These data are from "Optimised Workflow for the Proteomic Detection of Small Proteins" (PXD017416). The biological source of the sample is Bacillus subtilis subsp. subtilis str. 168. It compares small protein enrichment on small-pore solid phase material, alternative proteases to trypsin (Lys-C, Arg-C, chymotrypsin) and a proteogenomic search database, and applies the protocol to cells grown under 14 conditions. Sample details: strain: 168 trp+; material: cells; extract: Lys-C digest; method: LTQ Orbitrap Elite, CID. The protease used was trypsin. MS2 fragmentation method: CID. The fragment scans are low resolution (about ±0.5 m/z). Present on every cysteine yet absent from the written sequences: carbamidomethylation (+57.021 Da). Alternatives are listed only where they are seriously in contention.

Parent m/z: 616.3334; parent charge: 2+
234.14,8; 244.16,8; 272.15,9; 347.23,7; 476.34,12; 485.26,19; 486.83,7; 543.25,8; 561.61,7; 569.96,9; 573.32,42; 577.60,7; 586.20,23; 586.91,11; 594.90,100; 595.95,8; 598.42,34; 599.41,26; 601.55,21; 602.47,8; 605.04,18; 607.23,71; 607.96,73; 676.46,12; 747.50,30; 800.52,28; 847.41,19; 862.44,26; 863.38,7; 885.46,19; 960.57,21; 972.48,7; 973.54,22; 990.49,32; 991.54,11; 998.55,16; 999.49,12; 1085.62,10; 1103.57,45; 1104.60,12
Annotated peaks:
234.14 y2 +SK
347.23 y3 +L
476.34 y4 +E
676.46 y6 +AE
747.50 y7 +A
862.44 y8 +D
990.49 y9 +Q
1103.57 y10 +L
485.26 b4
885.46 b8
998.55 b9 +L
1085.62 b10 +S
972.48 y9-H2O
973.54 y9-NH3
486.83 y9-H2O(2+)
607.23 precursor-H2O(2+)
863.38 y8 M+1
991.54 y9 M+1
999.49 b9 M+1
1104.60 y10 M+1
Best hit: KLQDAAEELSK (0.90)
Modifications: none | Molecular formula: C52H90N14O20 | Error: +5.4 ppm | Intensity explained: 44% | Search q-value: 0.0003 | Neutral mass: 1230.652 Da | Stretches of unproven order: A6-E7